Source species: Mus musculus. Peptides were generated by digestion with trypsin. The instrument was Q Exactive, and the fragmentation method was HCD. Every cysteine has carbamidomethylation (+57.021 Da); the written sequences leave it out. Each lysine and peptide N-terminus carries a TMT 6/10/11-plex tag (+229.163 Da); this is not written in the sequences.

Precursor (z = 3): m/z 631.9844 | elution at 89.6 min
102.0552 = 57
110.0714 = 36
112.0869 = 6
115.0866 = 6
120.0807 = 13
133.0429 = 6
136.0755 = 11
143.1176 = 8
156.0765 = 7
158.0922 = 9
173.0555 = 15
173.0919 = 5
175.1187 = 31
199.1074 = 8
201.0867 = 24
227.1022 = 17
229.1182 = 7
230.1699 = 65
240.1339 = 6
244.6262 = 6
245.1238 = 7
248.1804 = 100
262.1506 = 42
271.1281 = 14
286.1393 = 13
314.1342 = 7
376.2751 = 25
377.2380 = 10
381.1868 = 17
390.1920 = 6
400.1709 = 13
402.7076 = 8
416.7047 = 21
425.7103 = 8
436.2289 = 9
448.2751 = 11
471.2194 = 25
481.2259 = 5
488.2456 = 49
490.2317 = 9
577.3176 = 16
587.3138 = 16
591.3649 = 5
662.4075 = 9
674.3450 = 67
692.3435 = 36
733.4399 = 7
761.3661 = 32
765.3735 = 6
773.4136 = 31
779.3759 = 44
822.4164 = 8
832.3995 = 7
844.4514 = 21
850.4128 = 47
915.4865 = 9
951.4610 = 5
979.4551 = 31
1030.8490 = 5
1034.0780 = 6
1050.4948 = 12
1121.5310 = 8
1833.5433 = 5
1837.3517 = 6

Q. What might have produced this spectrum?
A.
1. FAEDSAEAAVSVPESR (99%)

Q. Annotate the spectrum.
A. y1 at 175.12 | y2 at 262.15 | y4 at 488.25 | y4++ at 244.63 | y5 at 587.31 | y6 at 674.35 | y7 at 773.41 | y8 at 844.45 | y9 at 915.49 | b1 at 377.24 | b2 at 448.28 | b3 at 577.32 | b4 at 692.34 | b5 at 779.38 | b6 at 850.41 | b7 at 979.46 | b8 at 1050.49 | b9 at 1121.53 | y1-NH3 at 158.09 | y2-NH3 at 245.12 | y4-NH3 at 471.22 | b5-H2O at 761.37 | b6-H2O at 832.40 | a6 at 822.42 | a7 at 951.46 | int AE-CO at 173.09 | int PE-CO at 199.11 | int AE at 201.09 | int PE at 227.10 | int PES at 314.13 | imm. E at 102.06 | imm. R-NH3 at 112.09 | imm. F at 120.08 | cleaved tag at 230.17

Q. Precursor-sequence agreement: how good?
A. The calculated m/z comes out at 631.9846, for an error of -0.3 ppm.

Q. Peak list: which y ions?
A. y1, y2, y4, y5, y6, y7, y8 and y9.

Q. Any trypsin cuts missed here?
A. None were missed.